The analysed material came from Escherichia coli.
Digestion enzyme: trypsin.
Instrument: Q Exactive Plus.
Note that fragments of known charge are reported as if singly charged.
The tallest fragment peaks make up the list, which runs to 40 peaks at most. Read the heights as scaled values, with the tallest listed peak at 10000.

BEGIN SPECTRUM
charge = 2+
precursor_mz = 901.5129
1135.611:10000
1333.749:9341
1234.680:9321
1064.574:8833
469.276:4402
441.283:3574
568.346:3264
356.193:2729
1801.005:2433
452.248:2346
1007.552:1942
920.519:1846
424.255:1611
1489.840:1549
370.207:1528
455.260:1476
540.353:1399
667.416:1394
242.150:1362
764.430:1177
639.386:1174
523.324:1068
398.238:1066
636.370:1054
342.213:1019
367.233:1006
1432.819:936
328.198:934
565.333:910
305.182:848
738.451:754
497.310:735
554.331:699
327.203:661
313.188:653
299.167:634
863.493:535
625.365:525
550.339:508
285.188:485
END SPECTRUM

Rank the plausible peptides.
LGAAGVVVAGSGVQAIFGTK (very strong, 99%)

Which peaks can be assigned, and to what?
* 1135.611 = y12
* 1333.749 = y14
* 1234.680 = y13
* 1064.574 = y11
* 469.276 = b6
* 441.283 = a6
* 568.346 = b7
* 356.193 = int. GVQA
* 452.248 = y4
* 1007.552 = y10
* 920.519 = y9
* 1489.840 = y16
* 370.207 = b5
* 540.353 = a7
* 667.416 = b8
* 242.150 = b3
* 764.430 = y7
* 636.370 = y6
* 342.213 = a5
* 1432.819 = y15
* 565.333 = y5
* 305.182 = y3
* 738.451 = b9
* 327.203 = int. AGVV
* 313.188 = b4
* 863.493 = y8
* 550.339 = b7-18

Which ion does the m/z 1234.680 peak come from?
m/z 1234.680 is identified as y13, representing the last 13 residues (VAGSGVQAIFGTK), charge 1+.

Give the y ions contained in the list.
y3, y4, y5, y6, y7, y8, y9, y10, y11, y12, y13, y14, y15 and y16.